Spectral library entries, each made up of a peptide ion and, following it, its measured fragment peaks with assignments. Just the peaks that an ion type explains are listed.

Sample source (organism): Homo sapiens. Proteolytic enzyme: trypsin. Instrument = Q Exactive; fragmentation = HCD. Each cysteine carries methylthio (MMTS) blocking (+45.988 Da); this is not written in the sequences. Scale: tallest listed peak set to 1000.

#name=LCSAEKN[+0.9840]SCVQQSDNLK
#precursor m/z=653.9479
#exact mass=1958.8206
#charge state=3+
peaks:
1282.541(220) [y11]
1167.507(163) [y10]
1029.349(176) [b9]
923.875(244) [y16^2]
849.375(550) [y15^2]
832.417(319) [y7]
815.389(358) [y7-NH3]
814.411(144) [y7-H2O]
705.822(182) [y12^2]
704.357(422) [y6]
687.333(251) [y6-NH3]
686.349(126) [y6-H2O]
489.266(124) [y4]
407.706(138) [y7-H2O^2]
374.240(247) [y3]
263.088(315) [b2]
260.196(118) [y2]
235.093(1000) [a2]
147.113(361) [y1]
END
Estimated probability: 0.99

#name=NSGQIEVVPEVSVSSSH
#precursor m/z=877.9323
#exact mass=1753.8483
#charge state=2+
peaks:
1368.701(121) [y13]
1255.618(229) [y12]
1237.607(66) [y12-H2O]
1126.573(168) [y11]
1027.504(333) [y10]
1009.496(27) [y10-H2O]
928.436(1000) [y9]
910.423(58) [y9-H2O]
827.425(47) [b8]
810.401(62) [b8-NH3]
728.356(83) [b7]
711.331(106) [b7-NH3]
710.343(44) [b7-H2O]
702.342(89) [y7]
629.289(61) [b6]
612.262(80) [b6-NH3]
603.273(176) [y6]
516.246(65) [y5]
500.245(133) [b5]
483.219(65) [b5-NH3]
482.230(37) [b5-H2O]
472.251(47) [a5]
417.172(197) [y4]
387.162(354) [b4]
386.205(29) [internal SGQI]
370.135(118) [b4-NH3]
369.150(75) [b4-H2O]
342.202(44) [internal IEV]
330.140(47) [y3]
326.171(82) [internal VPE]
299.172(29) [internal GQI]
273.119(100) [internal SGQ]
259.104(75) [b3]
243.134(40) [internal IE]
243.108(47) [y2]
242.076(35) [b3-NH3]
227.102(36) [internal PE]
202.082(269) [b2]
186.087(70) [internal GQ]
174.087(64) [a2]
156.077(86) [y1]
END
Estimated probability: 0.99

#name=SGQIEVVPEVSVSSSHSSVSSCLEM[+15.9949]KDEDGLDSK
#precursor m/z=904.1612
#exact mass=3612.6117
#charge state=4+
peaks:
1451.125(405) [y27^2]
1442.119(38) [y27-H2O^2]
1402.604(37) [y26^2]
1338.081(81) [y25^2]
1288.554(235) [y24^2]
1256.548(41) [y24-CH4SO^2]
1245.037(78) [y23^2]
1195.497(176) [y22^2]
1163.491(52) [y22-CH4SO^2]
1151.979(54) [y21^2]
1064.944(39) [y19^2]
1006.471(43) [y9]
1000.783(245) [y28^3]
967.760(1000) [y27^3]
892.384(72) [y25^3]
878.370(66) [y8]
860.361(45) [y8-H2O]
763.341(57) [y7]
713.385(102) [b7]
696.363(47) [b7-NH3]
614.314(195) [b6]
597.294(58) [b6-NH3]
596.303(57) [b6-H2O]
586.318(41) [a6]
519.279(186) [y5]
515.246(217) [b5]
512.271(55) [internal PEVSV]
498.222(92) [b5-NH3]
497.235(65) [b5-H2O]
487.251(45) [a5]
441.271(43) [internal IEVV]
425.242(59) [internal EVVP]
413.203(49) [internal PEVS]
386.203(204) [b4]
358.209(117) [a4]
349.170(39) [y3]
342.203(233) [internal IEV]
328.186(62) [internal EVV]
326.171(229) [internal VPE]
273.119(803) [b3]
END
Estimated probability: 0.95
Other contenders: SGQIEVVPEVSVSSSH[+15.9949]SSVSSCLEMKDEDGLDSK [0.05]